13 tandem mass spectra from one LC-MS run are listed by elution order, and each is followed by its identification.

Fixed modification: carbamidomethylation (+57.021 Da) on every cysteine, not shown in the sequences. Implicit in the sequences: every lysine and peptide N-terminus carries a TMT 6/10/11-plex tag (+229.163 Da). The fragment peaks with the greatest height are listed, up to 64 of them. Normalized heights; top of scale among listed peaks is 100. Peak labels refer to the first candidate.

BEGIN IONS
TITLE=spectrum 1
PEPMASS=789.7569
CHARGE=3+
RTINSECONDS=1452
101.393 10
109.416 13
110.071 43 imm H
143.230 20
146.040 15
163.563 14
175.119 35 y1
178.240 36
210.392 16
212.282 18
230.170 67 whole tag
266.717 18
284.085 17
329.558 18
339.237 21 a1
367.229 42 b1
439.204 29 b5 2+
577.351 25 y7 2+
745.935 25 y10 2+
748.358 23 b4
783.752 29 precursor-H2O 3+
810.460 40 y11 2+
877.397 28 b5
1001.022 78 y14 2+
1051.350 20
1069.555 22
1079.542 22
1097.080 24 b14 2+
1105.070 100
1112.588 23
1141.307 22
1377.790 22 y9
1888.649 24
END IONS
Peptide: HHEDEISHHIKEIER (very likely)

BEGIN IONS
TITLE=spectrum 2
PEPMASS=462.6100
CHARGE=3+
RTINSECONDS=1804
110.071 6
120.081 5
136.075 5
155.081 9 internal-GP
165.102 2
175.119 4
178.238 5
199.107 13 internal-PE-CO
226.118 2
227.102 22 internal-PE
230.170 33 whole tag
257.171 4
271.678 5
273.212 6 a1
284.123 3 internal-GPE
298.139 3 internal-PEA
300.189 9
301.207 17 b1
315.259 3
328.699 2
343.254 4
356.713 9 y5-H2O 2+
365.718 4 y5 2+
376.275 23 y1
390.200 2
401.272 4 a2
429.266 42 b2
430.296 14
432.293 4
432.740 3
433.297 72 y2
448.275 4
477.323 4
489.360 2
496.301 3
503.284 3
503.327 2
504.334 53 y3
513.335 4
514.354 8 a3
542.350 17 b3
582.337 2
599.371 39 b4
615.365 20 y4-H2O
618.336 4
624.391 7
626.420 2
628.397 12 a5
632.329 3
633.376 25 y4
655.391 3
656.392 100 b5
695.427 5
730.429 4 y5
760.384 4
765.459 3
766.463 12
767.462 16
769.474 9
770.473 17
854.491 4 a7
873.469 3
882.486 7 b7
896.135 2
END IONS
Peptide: AQLGGPEAGK (near certain)

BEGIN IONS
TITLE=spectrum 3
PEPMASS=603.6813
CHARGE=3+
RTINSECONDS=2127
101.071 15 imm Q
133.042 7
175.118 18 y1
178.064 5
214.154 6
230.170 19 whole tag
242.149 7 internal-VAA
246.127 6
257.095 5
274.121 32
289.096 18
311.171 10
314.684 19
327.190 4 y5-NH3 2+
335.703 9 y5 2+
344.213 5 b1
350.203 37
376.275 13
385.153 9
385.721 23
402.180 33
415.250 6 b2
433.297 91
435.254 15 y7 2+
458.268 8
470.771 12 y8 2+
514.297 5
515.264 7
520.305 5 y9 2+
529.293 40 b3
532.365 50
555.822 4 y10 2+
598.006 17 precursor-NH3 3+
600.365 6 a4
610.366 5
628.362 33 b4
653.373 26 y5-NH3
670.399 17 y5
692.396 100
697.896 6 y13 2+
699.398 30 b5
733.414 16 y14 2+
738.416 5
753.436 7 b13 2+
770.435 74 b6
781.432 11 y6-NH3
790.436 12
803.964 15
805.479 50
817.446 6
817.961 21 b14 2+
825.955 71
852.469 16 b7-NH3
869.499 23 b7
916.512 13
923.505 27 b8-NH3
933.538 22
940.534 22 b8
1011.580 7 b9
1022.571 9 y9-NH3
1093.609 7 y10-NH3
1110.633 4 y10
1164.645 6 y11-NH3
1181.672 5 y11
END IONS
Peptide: NANVAAVAAQPLRER (near certain)

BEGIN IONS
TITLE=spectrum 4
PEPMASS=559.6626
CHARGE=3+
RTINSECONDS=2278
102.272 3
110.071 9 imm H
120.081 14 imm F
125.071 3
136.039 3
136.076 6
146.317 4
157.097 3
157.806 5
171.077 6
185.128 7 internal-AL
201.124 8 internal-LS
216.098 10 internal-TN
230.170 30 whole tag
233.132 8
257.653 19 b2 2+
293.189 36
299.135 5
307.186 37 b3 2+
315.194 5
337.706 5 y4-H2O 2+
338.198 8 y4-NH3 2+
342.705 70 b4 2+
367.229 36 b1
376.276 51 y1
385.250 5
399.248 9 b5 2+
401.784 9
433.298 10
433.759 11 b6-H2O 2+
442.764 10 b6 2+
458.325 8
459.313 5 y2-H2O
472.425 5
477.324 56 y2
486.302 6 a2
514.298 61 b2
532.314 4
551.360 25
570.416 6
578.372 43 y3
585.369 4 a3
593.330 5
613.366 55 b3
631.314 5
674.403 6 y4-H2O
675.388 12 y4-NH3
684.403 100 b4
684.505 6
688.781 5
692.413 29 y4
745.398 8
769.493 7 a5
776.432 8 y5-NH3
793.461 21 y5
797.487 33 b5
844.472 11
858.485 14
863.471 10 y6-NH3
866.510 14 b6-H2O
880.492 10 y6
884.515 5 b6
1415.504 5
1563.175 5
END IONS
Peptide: HFVALSTNTTK (near certain)

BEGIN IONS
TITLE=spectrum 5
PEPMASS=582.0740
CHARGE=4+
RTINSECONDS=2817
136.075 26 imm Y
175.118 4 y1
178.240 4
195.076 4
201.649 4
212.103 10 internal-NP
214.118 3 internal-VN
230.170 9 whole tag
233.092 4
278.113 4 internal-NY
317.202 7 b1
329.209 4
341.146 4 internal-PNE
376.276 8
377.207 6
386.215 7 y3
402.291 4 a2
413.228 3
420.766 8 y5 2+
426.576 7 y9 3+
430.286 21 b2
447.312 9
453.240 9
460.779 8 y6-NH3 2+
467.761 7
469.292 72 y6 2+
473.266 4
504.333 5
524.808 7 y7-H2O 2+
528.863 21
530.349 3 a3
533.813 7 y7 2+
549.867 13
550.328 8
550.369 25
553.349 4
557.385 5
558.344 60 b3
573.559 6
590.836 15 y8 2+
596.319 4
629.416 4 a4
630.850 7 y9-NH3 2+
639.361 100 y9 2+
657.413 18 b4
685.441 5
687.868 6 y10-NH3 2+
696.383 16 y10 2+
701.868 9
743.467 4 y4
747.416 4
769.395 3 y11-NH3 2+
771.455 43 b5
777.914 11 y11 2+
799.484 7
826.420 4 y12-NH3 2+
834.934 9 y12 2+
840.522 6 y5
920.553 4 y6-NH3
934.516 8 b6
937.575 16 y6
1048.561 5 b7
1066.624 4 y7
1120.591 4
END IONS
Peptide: SIQVNYNPNEPPKPNR (near certain)

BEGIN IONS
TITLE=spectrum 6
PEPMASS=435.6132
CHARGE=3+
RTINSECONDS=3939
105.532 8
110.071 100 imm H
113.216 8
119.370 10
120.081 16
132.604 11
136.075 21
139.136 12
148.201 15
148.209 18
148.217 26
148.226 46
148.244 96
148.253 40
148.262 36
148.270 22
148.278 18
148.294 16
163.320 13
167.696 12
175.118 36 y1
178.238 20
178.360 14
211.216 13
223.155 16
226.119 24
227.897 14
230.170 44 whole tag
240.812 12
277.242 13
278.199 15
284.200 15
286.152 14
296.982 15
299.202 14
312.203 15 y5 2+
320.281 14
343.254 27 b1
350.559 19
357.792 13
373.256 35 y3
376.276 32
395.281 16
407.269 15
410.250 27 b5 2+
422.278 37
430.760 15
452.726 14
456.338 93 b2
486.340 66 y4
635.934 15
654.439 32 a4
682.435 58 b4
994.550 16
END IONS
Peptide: LLPEHIVVR (near certain)

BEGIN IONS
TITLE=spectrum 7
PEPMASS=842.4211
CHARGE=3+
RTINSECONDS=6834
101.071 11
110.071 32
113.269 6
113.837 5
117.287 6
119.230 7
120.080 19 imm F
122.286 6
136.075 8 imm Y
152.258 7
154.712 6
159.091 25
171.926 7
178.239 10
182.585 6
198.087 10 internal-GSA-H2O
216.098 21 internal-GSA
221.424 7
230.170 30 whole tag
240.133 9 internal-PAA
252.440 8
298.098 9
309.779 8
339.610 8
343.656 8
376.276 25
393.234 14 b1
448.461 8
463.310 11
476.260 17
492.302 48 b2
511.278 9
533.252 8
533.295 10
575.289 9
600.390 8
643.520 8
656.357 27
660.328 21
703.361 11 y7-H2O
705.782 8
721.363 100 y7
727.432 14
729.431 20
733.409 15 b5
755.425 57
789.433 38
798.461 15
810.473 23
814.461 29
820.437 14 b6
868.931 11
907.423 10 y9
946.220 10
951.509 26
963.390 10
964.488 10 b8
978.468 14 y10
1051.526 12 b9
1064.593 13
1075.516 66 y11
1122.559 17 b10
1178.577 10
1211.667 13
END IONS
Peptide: YVPGSSSGSANTLPAADPFTGSGR (very likely)

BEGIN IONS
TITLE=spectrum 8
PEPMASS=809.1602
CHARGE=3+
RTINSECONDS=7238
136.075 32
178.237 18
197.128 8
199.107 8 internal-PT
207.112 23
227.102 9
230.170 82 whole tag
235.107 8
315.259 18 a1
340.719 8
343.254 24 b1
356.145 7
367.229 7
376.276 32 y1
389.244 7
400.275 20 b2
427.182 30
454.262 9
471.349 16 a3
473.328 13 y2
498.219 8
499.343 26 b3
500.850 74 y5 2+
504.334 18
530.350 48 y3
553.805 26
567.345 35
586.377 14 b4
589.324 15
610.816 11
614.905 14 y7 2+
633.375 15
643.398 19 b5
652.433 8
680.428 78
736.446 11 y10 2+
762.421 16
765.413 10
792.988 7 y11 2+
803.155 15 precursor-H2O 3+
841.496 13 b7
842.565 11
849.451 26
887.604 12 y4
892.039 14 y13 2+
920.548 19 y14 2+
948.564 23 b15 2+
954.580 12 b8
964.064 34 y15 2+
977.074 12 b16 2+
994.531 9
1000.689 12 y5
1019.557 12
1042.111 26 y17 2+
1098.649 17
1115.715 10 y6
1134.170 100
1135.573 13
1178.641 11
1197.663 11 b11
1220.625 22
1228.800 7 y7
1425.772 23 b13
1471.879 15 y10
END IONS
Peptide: IGVSGPTLGGELDLKGPK (near certain)

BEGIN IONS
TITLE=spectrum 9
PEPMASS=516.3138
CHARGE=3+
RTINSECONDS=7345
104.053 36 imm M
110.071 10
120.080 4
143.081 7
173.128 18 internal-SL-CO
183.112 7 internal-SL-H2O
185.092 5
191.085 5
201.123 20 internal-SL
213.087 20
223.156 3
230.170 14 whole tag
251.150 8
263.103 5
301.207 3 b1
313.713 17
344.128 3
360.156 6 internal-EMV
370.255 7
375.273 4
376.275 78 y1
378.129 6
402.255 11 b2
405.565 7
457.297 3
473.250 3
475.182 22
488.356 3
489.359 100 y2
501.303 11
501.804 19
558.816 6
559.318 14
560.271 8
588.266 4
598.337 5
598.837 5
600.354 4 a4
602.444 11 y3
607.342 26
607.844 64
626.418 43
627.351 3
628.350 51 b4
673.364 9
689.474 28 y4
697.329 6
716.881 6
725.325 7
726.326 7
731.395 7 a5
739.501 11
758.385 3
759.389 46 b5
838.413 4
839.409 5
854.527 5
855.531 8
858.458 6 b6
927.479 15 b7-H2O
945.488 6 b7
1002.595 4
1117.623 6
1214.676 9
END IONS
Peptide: ATPEMVSLLK (near certain)

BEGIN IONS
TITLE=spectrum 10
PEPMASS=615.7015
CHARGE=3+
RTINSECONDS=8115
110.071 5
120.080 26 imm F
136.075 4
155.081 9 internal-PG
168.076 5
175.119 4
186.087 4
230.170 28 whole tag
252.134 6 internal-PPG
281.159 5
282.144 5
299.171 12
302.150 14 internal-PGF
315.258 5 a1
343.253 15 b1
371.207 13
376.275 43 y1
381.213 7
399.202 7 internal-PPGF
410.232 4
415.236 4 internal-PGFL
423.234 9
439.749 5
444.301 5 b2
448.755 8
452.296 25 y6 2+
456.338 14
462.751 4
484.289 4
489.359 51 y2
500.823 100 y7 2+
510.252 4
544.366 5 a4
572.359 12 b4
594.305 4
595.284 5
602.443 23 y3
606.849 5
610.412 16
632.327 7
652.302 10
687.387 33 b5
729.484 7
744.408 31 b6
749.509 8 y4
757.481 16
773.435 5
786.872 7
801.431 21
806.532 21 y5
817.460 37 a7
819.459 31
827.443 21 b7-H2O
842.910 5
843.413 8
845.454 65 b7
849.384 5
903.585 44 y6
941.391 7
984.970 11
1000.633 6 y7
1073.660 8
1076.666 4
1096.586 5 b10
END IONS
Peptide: LTGADGTPPGFLLK (near certain)

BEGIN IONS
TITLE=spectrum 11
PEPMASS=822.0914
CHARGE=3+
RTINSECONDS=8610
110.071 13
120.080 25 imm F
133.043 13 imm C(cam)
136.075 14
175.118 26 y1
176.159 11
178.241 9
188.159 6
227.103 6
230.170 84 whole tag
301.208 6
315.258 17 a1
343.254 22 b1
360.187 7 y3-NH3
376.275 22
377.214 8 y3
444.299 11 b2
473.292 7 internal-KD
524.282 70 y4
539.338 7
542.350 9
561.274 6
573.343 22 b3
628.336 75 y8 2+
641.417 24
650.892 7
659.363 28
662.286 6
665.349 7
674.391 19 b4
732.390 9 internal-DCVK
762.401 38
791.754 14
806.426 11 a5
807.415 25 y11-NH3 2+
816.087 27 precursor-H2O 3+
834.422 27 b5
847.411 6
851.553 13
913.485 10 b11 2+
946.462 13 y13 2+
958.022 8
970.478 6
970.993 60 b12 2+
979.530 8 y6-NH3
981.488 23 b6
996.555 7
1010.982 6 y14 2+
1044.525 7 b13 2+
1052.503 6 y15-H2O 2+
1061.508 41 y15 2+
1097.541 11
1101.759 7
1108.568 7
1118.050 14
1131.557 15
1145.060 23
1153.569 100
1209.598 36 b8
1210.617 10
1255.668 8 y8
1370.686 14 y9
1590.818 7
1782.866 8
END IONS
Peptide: LTETCFLDCVKDFTTR (near certain)

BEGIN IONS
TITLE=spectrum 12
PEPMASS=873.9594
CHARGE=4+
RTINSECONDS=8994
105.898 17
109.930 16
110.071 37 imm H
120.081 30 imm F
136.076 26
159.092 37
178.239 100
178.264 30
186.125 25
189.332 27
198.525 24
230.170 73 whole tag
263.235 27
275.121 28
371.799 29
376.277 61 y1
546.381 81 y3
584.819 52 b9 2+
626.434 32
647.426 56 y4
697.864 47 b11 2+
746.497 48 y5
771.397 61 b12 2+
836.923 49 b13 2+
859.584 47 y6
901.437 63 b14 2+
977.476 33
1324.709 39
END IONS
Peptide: QFAAIHAEAPEFMEM[+15.9949]SVEQEILVTGIK (very likely)

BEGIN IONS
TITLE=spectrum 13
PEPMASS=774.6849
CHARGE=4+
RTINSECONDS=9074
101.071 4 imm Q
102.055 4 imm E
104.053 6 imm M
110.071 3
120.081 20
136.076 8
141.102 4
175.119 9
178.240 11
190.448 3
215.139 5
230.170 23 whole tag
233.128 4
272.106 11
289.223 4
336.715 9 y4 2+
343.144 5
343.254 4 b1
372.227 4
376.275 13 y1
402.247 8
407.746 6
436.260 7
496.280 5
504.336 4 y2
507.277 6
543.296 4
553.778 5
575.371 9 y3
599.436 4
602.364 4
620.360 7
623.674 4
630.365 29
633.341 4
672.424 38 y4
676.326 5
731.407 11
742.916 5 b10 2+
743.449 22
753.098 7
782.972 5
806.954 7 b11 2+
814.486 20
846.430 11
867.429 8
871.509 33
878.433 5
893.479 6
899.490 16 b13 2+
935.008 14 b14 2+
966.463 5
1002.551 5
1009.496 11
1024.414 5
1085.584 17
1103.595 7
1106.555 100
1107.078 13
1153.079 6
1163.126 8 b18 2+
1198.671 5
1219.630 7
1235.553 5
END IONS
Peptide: LLIEMEQRLEQGQAIDDLVPAQK (very likely)
Looks chimeric with: ALSEIAGMTLPYDTLDQVR [z=3] - y1 175.119, y3 402.247, b4 630.365, y6 731.407, b5 743.449, b6 814.486, y7 846.430, b7 871.509, b8 1002.551, y8 1009.496, b9 1103.595, y10 1219.630

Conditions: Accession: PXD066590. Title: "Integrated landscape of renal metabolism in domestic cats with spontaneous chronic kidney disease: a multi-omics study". The sample comes from Felis catus. Sample details: material: kidney medulla. The peptides come from proteins digested with trypsin. Mass spectrometer: Orbitrap Fusion Lumos.